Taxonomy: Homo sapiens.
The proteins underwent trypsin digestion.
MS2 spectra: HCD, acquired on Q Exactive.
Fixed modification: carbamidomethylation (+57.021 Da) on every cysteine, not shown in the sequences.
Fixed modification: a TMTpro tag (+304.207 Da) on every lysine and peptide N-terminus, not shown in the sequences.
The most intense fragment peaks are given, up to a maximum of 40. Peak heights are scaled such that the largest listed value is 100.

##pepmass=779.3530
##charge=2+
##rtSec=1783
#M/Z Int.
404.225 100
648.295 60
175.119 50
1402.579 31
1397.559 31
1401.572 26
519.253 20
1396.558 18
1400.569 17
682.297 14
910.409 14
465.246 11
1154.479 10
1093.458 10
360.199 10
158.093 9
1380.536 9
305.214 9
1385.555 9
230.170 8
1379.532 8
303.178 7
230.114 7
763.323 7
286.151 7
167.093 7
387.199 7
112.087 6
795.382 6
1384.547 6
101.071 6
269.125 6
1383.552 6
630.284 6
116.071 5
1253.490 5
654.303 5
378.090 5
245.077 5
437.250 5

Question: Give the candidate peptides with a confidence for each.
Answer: CGCLDEDTQR (0.99)

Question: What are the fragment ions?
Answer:
m/z 101.071: immonium Q
m/z 112.087: immonium R-NH3
m/z 158.093: y1-NH3
m/z 175.119: y1
m/z 230.114: internal TQ
m/z 245.077: internal DE
m/z 286.151: y2-NH3
m/z 303.178: y2
m/z 305.214: cleaved tag
m/z 387.199: y3-NH3
m/z 404.225: y3
m/z 437.250: a1
m/z 465.246: b1
m/z 519.253: y4
m/z 630.284: y5-H2O
m/z 648.295: y5
m/z 654.303: a3
m/z 682.297: b3
m/z 763.323: y6
m/z 795.382: b4
m/z 910.409: b5
m/z 1093.458: y9
m/z 1154.479: b7

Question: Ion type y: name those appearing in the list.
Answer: y1, y2, y3, y4, y5, y6 and y9.